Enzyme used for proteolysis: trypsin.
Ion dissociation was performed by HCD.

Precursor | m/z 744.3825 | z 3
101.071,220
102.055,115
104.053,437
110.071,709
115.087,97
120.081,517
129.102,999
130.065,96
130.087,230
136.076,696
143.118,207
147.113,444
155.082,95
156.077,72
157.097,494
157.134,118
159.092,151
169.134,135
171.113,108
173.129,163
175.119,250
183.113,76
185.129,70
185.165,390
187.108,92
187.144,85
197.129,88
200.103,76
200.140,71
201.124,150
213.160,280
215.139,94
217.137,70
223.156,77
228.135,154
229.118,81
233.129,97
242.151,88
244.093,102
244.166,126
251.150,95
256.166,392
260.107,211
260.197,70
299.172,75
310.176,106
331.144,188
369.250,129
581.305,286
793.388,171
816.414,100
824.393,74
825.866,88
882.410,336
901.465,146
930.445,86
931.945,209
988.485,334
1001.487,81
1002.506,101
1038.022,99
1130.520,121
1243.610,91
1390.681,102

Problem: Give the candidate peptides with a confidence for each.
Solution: AGMAVGLAGLFIEAHPDPEHAK
Est. probability: 99%

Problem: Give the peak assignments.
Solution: {"147.113": "y1", "581.305": "y5", "793.388": "y7", "930.445": "y8", "1001.487": "y9", "1130.520": "y10", "1243.610": "y11", "1390.681": "y12", "816.414": "y15^2", "901.465": "y17^2", "260.107": "b3", "331.144": "b4", "129.102": "y1-H2O", "130.087": "y1-NH3", "200.140": "y2-H2O", "201.124": "y2-NH3", "101.071": "a2", "228.135": "internal AVG", "242.151": "internal GLA", "299.172": "internal GLAG", "102.055": "imm E", "104.053": "imm M", "110.071": "imm H", "120.081": "imm F"}

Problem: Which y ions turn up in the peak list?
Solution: y1, y5, y7, y8, y9, y10, y11, y12, y15 and y17.

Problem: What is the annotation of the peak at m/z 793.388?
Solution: The ion observed at m/z 793.388 is y7. It represents the last 7 residues (PDPEHAK), charge 1+.